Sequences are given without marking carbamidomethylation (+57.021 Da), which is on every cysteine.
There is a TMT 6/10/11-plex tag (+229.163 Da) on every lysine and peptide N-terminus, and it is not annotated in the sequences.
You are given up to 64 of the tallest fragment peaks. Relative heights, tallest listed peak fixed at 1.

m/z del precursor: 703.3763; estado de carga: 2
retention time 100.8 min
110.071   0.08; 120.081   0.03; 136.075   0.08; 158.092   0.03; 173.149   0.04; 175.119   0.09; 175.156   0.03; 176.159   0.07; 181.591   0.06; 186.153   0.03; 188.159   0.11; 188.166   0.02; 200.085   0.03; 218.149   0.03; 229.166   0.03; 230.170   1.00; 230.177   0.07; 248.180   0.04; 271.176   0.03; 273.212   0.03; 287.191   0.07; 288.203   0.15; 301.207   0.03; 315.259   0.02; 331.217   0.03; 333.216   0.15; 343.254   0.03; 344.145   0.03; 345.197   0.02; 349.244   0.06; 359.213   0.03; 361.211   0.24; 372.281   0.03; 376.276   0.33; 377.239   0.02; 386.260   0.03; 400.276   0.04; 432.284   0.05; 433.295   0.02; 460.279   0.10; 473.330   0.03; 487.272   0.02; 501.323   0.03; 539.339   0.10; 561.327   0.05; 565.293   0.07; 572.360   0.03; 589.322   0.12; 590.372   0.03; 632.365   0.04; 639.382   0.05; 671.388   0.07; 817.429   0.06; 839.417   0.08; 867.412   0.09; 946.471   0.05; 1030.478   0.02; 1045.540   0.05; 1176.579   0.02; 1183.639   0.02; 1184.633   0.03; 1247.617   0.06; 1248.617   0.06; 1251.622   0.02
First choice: MVEDYYK (95%)
PTMs: only the fixed ones; Calculated monoisotopic mass: 1404.7365 Da; Precursor error: +1.1 ppm; Bond coverage: 5 of 6; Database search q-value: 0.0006
Peak assignments: 136.075: immonium Y; 230.170: whole tag; 333.216: a1+; 344.145: int VED; 361.211: b1+; 376.276: y1+; 432.284: a2+; 460.279: b2+; 539.339: y2+; 561.327: a3+; 589.322: b3+; 817.429: y4+; 839.417: a5+; 867.412: b5+; 946.471: y5+; 1030.478: b6+; 1045.540: y6+

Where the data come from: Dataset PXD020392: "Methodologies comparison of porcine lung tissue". Derived from Sus scrofa domesticus. The enzyme used for digestion was trypsin. Instrument = Orbitrap Fusion Lumos; fragmentation = HCD.